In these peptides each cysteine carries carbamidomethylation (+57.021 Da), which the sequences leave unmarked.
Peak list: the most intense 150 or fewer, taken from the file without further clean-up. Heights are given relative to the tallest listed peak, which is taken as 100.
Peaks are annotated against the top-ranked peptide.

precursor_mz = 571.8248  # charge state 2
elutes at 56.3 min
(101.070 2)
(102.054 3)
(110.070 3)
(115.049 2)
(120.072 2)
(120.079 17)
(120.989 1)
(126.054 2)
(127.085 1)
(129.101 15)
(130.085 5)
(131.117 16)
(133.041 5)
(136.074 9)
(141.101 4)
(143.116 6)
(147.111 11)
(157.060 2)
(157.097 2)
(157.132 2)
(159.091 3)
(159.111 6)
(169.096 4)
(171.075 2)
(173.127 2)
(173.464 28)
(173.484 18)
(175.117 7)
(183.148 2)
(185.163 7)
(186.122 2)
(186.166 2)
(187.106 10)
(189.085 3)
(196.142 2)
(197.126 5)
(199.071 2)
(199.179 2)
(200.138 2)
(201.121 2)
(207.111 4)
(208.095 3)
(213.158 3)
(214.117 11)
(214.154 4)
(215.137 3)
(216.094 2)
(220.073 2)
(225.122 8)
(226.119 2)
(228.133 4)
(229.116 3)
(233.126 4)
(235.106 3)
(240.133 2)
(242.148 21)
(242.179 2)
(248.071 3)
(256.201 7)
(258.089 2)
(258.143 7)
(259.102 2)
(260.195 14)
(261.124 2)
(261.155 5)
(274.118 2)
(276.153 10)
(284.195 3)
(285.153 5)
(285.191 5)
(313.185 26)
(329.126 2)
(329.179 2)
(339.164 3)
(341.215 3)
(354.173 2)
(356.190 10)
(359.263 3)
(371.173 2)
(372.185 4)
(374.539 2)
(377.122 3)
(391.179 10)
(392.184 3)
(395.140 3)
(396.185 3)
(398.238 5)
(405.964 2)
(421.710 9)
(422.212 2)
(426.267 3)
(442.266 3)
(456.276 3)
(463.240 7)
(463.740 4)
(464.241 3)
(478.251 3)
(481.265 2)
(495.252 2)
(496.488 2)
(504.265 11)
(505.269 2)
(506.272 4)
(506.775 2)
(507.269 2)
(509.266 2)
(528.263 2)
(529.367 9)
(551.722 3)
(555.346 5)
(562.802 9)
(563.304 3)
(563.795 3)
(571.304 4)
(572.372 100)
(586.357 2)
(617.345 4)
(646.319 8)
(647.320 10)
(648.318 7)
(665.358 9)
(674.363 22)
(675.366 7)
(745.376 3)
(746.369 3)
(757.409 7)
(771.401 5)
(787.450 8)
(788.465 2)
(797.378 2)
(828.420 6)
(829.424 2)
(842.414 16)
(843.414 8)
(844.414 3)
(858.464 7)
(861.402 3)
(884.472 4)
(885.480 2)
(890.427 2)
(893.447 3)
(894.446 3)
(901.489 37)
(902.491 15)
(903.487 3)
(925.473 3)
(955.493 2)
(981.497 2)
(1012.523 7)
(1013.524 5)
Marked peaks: 147.11: y1, 276.15: y2, 391.18: y3, 504.27: y4, 617.35: y5, 674.36: y6, 787.45: y7, 901.49: y8, 242.15: b2, 356.19: b3, 129.10: y1-H2O, 130.09: y1-NH3, 258.14: y2-H2O, 884.47: y8-NH3, 1012.52: y9-NH3, 506.27: y9-H2O(2+), 225.12: b2-NH3, 339.16: b3-NH3, 509.27: b5-NH3, 214.15: a2, 284.20: int LGI, 285.15: int NLG, 398.24: int NLGI, 101.07: imm(Q), 102.05: imm(E), 392.18: y3 13C, 505.27: y4 13C, 506.78: y9-H2O(2+) 13C, 675.37: y6 13C, 885.48: y8-NH3 13C, 902.49: y8 13C, 903.49: y8 13C2, 1013.52: y9-NH3 13C
Candidate peptides:
1) LQNLGIIDEK	0.99
PTMs: none; Formula: C50H87N13O17; Error: +0.7 ppm; Matched intensity: 29%; Bonds covered: 8 of 9; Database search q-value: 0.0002

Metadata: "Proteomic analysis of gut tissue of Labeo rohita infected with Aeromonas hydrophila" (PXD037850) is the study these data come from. Origin (species): Labeo rohita. Proteomic comparison of intestine tissue of Labeo rohita (rohu) infected with Aeromonas hydrophila versus PBS-injected controls, sampled 48 hours after challenge. Label-free discovery proteomics on four pooled samples per group, with targeted SRM validation. Conditions of this sample: material: intestine tissue; treatment: vehicle (PBS injection); time: 48 hours post infection. The digestion used trypsin. Run on Orbitrap Fusion, fragmented with HCD.